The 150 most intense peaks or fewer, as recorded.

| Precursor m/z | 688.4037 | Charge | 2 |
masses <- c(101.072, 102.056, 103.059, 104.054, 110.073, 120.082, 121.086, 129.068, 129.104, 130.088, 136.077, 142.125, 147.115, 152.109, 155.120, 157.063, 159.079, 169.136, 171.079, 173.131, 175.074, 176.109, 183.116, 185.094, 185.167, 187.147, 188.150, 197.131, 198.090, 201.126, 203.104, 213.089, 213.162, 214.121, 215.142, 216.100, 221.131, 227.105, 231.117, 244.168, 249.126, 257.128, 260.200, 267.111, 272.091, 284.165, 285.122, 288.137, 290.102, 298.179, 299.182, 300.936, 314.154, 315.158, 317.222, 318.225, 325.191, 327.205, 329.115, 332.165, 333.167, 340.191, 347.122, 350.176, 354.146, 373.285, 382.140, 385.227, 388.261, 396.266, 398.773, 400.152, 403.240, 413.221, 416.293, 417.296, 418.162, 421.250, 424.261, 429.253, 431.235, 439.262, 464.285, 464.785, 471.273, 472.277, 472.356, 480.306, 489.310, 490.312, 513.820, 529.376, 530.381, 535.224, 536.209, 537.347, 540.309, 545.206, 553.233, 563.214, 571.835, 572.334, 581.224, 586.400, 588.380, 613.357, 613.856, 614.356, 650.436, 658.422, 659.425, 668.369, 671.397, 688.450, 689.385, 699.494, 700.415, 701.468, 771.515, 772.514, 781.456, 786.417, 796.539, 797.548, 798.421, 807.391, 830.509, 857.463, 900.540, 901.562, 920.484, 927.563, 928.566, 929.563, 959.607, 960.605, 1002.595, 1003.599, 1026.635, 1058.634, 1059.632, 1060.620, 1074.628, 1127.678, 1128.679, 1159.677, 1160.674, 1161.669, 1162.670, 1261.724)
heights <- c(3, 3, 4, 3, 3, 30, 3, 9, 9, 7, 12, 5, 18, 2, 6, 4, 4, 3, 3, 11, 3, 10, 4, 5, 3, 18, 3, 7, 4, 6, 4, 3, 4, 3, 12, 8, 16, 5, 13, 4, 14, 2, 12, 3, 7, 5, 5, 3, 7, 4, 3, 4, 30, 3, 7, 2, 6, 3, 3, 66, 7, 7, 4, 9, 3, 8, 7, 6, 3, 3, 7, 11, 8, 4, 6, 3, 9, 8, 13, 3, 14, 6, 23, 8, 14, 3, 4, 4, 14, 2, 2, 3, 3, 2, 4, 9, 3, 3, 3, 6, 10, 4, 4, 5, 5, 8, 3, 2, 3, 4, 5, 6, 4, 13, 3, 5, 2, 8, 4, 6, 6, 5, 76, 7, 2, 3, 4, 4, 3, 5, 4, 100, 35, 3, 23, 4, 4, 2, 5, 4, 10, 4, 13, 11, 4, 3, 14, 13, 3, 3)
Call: FTTVPELVTQLK, firm
Mods: none; Molecular formula: C64H106N14O19; Calculated monoisotopic mass: 1374.7759 Da; Explained intensity: 40%; Backbone bonds with an ion: 10 of 11; Neutral mass: 1374.793 Da
Peak assignments: 101.07 Q immonium, 102.06 E immonium, 120.08 F immonium, 121.09 F immonium M+1, 129.10 y1-18, 130.09 y1-17, 147.12 y1, 221.13 a2, 231.12 b2-18, 249.13 b2, 260.20 y2, 298.18 internal TVP, 332.17 b3-18, 333.17 b3-18 M+1, 340.19 internal PEL, 350.18 b3, 388.26 y3, 431.24 b4-18, 439.26 internal VPEL, 464.29 y8^2, 464.79 y8^2 M+1, 489.31 y4, 490.31 y4 M+1, 513.82 y9^2, 540.31 internal PELVT, 588.38 y5, 668.37 internal PELVTQ, 701.47 y6, 830.51 y7, 927.56 y8, 928.57 y8 M+1, 929.56 y8 M+2, 1026.64 y9, 1127.68 y10, 1128.68 y10 M+1
Looks chimeric with: AGSSDYPLNVILK (2+), giving 129.07 b2, 216.10 b3, 373.29 y3, 418.16 b5, 472.36 y4, 581.22 b6, 586.40 y5, 796.54 y7, 959.61 y8, 1074.63 y9, 1161.67 y10

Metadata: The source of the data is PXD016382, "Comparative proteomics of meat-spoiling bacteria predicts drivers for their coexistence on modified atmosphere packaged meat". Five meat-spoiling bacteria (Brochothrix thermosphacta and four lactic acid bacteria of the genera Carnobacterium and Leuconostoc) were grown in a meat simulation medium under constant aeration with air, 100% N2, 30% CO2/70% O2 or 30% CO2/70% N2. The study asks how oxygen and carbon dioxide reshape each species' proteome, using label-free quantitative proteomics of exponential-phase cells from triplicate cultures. Conditions of this sample: material: bacterial cells; medium: meat simulation medium; time: exponential growth phase. The enzyme used for digestion was trypsin. Tandem mass spectra were obtained on Q Exactive HF-X by means of HCD fragmentation.